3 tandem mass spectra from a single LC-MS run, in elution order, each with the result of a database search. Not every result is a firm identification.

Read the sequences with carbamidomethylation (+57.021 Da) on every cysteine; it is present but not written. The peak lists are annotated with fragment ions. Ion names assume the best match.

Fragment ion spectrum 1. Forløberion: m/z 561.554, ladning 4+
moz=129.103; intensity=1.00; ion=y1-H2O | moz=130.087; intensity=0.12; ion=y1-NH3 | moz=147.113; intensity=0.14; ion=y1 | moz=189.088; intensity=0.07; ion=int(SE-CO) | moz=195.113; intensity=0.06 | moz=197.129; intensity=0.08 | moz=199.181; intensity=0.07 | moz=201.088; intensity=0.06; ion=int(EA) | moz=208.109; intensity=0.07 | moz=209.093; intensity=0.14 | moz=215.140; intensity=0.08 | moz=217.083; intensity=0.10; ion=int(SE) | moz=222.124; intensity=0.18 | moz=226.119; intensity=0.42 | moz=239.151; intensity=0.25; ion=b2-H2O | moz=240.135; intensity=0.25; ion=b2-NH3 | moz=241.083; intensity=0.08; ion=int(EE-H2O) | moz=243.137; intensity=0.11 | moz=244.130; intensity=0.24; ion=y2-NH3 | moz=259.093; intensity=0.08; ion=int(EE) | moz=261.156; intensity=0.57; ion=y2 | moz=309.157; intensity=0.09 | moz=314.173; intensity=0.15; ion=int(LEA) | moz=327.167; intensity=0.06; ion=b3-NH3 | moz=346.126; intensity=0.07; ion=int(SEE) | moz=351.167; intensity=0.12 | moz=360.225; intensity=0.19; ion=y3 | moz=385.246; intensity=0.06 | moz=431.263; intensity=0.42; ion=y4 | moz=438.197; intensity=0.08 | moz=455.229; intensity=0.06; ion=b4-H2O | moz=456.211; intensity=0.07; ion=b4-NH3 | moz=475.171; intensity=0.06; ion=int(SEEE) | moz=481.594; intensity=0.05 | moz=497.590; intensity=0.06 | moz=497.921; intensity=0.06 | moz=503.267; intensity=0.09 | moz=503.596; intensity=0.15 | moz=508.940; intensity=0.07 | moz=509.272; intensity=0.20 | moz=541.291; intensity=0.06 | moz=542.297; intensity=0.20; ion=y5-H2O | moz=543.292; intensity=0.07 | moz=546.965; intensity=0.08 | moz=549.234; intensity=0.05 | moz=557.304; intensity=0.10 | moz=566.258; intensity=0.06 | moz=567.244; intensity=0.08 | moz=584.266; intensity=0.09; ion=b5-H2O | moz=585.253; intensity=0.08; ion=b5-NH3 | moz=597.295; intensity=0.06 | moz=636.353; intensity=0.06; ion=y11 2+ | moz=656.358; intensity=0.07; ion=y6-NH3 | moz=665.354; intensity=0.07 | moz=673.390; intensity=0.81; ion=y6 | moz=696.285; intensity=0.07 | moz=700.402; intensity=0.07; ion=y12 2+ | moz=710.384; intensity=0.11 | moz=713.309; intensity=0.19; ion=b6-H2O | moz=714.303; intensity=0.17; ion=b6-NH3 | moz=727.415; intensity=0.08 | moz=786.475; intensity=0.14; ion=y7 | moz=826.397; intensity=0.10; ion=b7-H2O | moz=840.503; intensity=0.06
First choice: QKSEEELKDKNQLLEAVNK [high]
Intensity explained: 65%
Backbone bonds with an ion: 8 of 18
Taxon: Homo sapiens

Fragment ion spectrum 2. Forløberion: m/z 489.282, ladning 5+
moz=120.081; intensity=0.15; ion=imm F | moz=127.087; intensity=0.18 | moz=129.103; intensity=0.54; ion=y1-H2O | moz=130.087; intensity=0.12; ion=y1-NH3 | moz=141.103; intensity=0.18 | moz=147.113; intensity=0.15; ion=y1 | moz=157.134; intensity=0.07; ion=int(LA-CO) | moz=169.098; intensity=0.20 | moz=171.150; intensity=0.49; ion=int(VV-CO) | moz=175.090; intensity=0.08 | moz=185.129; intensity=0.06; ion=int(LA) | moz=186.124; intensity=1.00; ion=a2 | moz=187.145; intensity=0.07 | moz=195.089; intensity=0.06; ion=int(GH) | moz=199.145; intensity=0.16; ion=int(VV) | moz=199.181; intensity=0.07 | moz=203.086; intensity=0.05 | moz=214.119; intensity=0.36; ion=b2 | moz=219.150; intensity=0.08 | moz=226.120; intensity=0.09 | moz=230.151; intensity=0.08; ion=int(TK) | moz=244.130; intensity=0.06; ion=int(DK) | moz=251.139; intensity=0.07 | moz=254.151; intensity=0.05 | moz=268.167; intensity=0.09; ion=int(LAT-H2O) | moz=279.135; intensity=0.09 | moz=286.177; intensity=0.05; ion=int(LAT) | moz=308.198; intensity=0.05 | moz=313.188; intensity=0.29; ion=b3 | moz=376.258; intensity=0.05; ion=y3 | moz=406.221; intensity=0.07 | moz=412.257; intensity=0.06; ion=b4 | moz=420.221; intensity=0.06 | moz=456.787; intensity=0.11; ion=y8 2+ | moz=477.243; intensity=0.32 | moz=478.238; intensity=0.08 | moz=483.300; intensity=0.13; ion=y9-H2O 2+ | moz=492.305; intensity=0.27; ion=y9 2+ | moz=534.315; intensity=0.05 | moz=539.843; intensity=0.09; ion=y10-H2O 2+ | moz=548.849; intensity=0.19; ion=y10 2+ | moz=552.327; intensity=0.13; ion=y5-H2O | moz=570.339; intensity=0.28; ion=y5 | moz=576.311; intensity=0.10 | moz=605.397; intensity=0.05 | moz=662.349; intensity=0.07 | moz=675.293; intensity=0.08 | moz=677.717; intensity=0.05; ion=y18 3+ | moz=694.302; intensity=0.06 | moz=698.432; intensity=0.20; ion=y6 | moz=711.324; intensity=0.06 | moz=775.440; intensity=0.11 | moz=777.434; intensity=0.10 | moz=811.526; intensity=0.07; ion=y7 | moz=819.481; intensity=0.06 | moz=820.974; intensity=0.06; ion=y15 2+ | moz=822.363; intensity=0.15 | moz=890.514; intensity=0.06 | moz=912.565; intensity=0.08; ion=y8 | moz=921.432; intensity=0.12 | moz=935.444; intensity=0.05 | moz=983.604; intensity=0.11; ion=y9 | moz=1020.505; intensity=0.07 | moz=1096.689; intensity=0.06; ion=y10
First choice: NVVVFDKSSEQILATLKGHTKK [very high]
Intensity explained: 66%
Backbone bonds with an ion: 12 of 21
Taxon: Homo sapiens

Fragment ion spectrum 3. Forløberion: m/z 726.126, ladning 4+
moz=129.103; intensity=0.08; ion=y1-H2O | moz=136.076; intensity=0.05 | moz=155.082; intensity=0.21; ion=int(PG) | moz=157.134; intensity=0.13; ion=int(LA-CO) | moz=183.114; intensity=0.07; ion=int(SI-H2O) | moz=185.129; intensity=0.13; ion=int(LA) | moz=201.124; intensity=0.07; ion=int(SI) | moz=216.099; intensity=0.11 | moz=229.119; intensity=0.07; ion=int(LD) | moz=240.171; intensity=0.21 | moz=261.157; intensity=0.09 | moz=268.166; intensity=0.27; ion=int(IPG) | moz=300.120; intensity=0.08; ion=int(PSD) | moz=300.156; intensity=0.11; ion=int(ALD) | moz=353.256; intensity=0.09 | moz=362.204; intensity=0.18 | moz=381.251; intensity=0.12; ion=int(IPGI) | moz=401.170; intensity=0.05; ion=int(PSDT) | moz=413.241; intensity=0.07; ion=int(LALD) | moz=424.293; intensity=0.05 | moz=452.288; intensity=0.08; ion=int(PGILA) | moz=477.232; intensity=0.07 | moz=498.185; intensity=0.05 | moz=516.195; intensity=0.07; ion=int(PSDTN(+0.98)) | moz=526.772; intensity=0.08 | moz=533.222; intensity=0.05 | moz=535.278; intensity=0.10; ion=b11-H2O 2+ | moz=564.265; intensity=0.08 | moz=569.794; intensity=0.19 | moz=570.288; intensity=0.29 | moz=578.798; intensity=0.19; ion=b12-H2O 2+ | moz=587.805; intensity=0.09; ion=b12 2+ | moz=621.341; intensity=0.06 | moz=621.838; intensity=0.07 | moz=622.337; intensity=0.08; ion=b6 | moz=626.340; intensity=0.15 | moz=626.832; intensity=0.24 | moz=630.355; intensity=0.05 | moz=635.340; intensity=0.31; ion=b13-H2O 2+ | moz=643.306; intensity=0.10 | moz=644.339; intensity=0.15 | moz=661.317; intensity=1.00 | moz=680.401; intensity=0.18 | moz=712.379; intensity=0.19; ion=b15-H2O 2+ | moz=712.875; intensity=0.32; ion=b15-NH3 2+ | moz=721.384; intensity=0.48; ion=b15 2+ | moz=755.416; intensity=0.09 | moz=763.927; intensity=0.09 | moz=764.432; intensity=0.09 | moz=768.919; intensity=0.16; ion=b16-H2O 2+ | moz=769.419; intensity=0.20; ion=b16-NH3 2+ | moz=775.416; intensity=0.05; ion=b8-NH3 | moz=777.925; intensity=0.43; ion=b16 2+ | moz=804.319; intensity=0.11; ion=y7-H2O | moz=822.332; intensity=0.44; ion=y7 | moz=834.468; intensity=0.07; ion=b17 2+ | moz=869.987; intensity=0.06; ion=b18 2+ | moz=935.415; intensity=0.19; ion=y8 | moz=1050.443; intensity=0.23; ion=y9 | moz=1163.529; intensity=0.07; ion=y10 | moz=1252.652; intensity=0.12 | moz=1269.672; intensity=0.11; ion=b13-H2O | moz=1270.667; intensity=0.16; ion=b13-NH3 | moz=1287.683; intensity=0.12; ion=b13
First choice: QVASHVGLHSASIPGILALDLCPSDTN(+0.98)K [moderate] / QVASHVGLHSASIPGILALDLCPSDTNK selected as M+1 [very low]
A deamidated peptide is hard to tell from a heavier isotope of the unmodified one.
Taxon: Homo sapiens

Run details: Species of origin: Homo sapiens. Digestion enzyme: trypsin. Ions fragmented via HCD.